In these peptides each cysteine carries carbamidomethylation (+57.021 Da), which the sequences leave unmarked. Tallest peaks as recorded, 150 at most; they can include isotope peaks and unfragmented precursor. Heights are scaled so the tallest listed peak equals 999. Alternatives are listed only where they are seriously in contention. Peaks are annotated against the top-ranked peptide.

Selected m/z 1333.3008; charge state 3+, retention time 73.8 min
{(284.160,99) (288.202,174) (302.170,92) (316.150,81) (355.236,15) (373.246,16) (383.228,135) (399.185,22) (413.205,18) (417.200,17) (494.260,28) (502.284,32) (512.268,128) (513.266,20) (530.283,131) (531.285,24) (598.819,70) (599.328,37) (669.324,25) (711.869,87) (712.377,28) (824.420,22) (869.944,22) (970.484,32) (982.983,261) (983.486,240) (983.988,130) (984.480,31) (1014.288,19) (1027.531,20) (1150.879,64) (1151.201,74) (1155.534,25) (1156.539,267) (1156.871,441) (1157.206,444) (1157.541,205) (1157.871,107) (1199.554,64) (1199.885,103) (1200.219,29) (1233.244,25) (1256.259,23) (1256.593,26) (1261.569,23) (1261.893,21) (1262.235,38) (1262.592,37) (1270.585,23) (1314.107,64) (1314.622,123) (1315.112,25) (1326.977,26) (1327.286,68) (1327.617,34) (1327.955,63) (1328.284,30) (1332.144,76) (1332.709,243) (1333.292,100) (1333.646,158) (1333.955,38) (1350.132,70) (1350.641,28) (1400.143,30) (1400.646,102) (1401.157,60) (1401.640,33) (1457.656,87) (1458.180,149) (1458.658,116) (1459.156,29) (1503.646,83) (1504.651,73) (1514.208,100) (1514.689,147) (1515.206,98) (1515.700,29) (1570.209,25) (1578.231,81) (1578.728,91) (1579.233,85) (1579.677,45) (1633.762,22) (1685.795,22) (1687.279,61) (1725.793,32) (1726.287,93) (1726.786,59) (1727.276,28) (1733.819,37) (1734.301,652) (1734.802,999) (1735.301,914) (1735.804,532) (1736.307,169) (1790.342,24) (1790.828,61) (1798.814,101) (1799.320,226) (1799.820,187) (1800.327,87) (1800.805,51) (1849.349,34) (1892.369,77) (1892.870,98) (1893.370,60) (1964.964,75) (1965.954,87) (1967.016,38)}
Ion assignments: b3-H2O 284.160 | y2 288.202 | b3 302.170 | int. SVE 316.150 | b4-H2O 383.228 | int. SVEP 413.205 | a5 502.284 | b5-H2O 512.268 | b5 530.283 | b5 13C 531.285 | y10²⁺ 598.819 | y12²⁺ 711.869 | y12²⁺ 13C 712.377 | b8-H2O 824.420 | y15²⁺ 869.944 | b9 970.484 | y17²⁺ 982.983 | y17²⁺ 13C 983.486 | y17²⁺ 13C2 983.988 | y20²⁺ 1155.534 | y22-H2O²⁺ 1261.569 | y22²⁺ 1270.585 | y23²⁺ 1314.107 | precursor-NH3³⁺ 1327.286 | precursor-NH3³⁺ 13C 1327.617 | precursor-NH3³⁺ 13C2 1327.955 | precursor-NH3³⁺ 13C3 1328.284 | y25²⁺ 1400.143 | y25²⁺ 13C 1400.646 | y25²⁺ 13C2 1401.157 | y26²⁺ 1457.656 | y27²⁺ 1514.208 | y28²⁺ 1578.231 | y28²⁺ 13C 1578.728 | y28²⁺ 13C2 1579.233 | y29-NH3²⁺ 1633.762 | y30²⁺ 1685.795 | y31-NH3²⁺ 1725.793 | y31-NH3²⁺ 13C 1726.287 | y31-NH3²⁺ 13C2 1726.786 | y31-NH3²⁺ 13C3 1727.276 | y31²⁺ 1734.301 | y31²⁺ 13C 1734.802 | y31²⁺ 13C2 1735.301 | y31²⁺ 13C3 1735.804 | y32²⁺ 1798.814 | y32²⁺ 13C 1799.320 | y32²⁺ 13C2 1799.820 | y32²⁺ 13C3 1800.327 | y17 1964.964 | y17 13C 1965.954
Best match: TLSVEPSQQLDTASTEETDPETSQPEPNRPSELDLR selected as M+1 (confidence 0.90)
Modifications: none | Chemical formula: C165H266N46O69 | Monoisotopic mass: 3995.8720 Da | Explained intensity: 60% | Bond coverage: 16 of 35 | From protein: Gem-associated protein 5 (GEMIN5, Q8TEQ6) | Protein positions: 1309-1344 | Measured neutral mass: 3996.881 Da (M+1 peak) | Order not fixed by the main ion series: T1-S3, S7-Q8, T12-A13, T15-E16, E17-D19, P20-E21, T22-Q24, P25-E26, P27-D34, L35-R36

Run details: The biological material was derived from Homo sapiens. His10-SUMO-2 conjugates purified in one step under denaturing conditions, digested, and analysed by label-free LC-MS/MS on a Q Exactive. Conditions of this sample: strain: U2OS; treatment: hydroxyurea; time: 24 h; extract: His10-SUMO-2 conjugate purification (denaturing). Protein cleavage by trypsin. Fragmented by HCD.